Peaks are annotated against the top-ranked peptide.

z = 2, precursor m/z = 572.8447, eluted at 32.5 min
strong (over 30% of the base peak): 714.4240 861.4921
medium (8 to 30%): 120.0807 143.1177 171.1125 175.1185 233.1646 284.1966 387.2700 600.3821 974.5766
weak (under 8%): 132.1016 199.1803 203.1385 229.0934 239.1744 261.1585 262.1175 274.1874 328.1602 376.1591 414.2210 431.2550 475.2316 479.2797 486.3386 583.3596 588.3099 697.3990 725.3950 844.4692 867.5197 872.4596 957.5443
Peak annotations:
ion	m/z
y(1)	175.1185
y(2)	274.1874
y(3)	387.2700
y(4)	486.3386
y(5)	600.3821
y(6)	714.4240
y(7)	861.4921
y(8)	974.5766
b(2)	171.1125
b(3)	284.1966
y(5)-NH3	583.3596
y(6)-NH3	697.3990
y(7)-NH3	844.4692
y(8)-NH3	957.5443
y(8)-NH3²⁺	479.2797
a(2)	143.1177
internal-NN	229.0934
internal-IF-CO	233.1646
internal-IF	261.1585
internal-FN	262.1175
internal-NNV	328.1602
internal-FNN	376.1591
internal-FNNV	475.2316
F immonium	120.0807
Interpretation: GLIFNNVLVR - near certain
Chemical formula: C53H89N15O13
Calculated mass: 1143.6764 Da
Intensity explained: 94%
Bond coverage: 8 of 9
Source protein: Phosphate propanoyltransferase (CPZ25_020025, A0A4P9CCT2)
Position in protein: 151-160
Measured neutral mass: 1143.675 Da

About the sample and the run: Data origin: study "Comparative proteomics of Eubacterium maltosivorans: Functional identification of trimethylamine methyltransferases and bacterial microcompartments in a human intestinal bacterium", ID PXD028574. Biological source: Eubacterium maltosivorans. The peptides result from digestion with trypsin. Acquired on Orbitrap Exploris 480 with HCD.